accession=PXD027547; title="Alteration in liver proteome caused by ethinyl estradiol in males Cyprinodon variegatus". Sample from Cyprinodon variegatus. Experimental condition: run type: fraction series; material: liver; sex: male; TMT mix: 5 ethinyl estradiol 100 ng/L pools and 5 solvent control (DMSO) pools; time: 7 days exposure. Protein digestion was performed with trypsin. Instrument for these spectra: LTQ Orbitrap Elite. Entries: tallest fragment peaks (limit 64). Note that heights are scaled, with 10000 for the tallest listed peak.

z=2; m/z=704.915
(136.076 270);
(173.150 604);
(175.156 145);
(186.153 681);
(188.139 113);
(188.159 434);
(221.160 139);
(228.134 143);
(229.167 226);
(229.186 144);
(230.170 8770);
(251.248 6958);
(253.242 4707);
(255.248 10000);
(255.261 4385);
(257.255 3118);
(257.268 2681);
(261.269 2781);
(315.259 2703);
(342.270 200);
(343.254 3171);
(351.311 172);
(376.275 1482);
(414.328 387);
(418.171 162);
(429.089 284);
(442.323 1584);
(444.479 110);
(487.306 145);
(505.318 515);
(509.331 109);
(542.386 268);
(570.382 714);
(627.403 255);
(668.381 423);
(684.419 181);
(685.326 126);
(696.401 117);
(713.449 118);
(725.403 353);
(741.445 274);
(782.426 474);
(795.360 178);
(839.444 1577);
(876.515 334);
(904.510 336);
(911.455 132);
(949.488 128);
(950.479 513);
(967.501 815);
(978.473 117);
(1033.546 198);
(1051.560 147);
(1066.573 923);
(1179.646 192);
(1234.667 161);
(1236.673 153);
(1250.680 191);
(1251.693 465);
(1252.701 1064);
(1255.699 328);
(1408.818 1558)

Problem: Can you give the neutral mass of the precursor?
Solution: The calculation (m/z − 1.00728) × 2 returns 1407.815 Da.

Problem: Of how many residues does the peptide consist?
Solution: Residues: 9.

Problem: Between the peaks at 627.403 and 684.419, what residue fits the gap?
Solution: Between the peaks lies a gap of 57.016, matching glycine (G), for which the residue mass is 57.021.

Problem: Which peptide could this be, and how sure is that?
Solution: [TMT6plex]-IVQGGGYEK[TMT6plex]
Probability: 0.99

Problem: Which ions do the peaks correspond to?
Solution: 136.076 Y immonium | 230.170 whole tag | 315.259 a1 | 343.254 b1 | 376.275 y1 | 414.328 a2 | 442.323 b2 | 487.306 y2-H2O | 505.318 y2 | 542.386 a3 | 570.382 b3 | 627.403 b4 | 668.381 y3 | 684.419 b5 | 696.401 p-NH3++ | 713.449 a6 | 725.403 y4 | 741.445 b6 | 782.426 y5 | 839.444 y6 | 876.515 a7 | 904.510 b7 | 949.488 y7-H2O | 950.479 y7-NH3 | 967.501 y7 | 1033.546 b8 | 1066.573 y8 | 1408.818 p

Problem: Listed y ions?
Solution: y1, y2, y3, y4, y5, y6, y7 and y8.

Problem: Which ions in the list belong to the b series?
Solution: b1, b2, b3, b4, b5, b6, b7 and b8.

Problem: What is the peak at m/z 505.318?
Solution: m/z 505.318, ion y2, the last 2 residues (EK), charge 1+.

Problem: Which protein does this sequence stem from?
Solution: Succinyl-CoA:3-ketoacid-coenzyme A transferase (A0A3Q2CU35), residues 278 to 286 (other genes whose proteins hold it: 1).